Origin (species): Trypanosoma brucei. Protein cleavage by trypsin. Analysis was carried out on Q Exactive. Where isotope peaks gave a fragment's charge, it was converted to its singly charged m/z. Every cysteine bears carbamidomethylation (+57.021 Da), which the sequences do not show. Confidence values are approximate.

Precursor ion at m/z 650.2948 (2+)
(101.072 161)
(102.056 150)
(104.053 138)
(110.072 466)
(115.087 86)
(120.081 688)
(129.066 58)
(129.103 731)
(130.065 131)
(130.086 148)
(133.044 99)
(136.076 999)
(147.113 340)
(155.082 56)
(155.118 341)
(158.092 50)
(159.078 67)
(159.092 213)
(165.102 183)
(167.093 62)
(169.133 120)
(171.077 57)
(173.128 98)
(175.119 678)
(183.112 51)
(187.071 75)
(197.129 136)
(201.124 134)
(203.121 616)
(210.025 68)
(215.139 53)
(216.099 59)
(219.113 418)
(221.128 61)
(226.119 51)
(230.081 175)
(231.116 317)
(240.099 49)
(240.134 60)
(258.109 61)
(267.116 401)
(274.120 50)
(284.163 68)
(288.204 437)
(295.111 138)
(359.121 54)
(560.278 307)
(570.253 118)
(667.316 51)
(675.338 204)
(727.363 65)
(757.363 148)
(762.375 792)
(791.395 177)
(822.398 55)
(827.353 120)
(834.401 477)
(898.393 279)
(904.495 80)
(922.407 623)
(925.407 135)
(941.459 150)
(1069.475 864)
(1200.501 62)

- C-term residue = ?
  R, arginine.

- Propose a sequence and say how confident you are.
  1. VMFCSGNVTER 0.99

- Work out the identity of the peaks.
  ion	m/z
y9	1069.48
y7	762.38
immonium F	120.08
y1	175.12
y8	922.41
a2	203.12
b2	231.12
y6	675.34
immonium E	102.06
immonium M	104.05
immonium C(cam)	133.04
y1-NH3	158.09

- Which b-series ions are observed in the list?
  b2.

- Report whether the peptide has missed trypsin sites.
  None present.

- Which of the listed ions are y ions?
  y1, y6, y7, y8 and y9.

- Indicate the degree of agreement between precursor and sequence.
  The m/z calculates to 650.2946, so the error is +0.2 ppm.